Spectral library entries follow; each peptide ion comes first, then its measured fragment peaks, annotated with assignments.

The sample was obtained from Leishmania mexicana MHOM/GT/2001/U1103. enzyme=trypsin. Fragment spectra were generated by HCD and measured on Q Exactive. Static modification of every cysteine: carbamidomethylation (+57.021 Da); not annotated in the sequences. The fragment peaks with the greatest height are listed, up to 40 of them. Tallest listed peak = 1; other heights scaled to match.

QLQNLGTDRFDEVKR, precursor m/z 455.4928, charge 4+
(181.06 0.100)
(183.11 0.112)
(196.14 0.385)
(197.13 0.862)
(200.14 0.174)
(201.64 0.094) [y3(2+)]
(202.08 0.094)
(214.15 0.161) [a2]
(224.14 0.357) [b2-H2O]
(225.12 0.192) [b2-NH3]
(226.08 0.125)
(257.16 0.102) [y4-H2O(2+)]
(286.19 0.125) [y2-NH3]
(294.14 0.194)
(303.21 0.360) [y2]
(352.20 0.258) [b3-H2O]
(353.18 0.125) [b3-NH3]
(402.28 0.219) [y3]
(449.22 0.091)
(466.24 0.473) [b4-H2O]
(475.26 0.222) [y7(2+)]
(513.31 0.099) [y4-H2O]
(531.32 0.359) [y4]
(532.78 0.168) [y8(2+)]
(583.30 0.359) [y9(2+)]
(602.81 0.203) [y10-H2O(2+)]
(603.30 0.248) [y10-NH3(2+)]
(611.81 1.000) [y10(2+)]
(635.28 0.114)
(646.35 0.169) [y5]
(659.42 0.089)
(668.35 0.170) [y11(2+)]
(673.35 0.113)
(692.30 0.271)
(725.38 0.087) [y12(2+)]
(756.46 0.119)
(793.43 0.182)
(821.34 0.166)
(920.41 0.092)
(1048.51 0.182)
Certainty: confident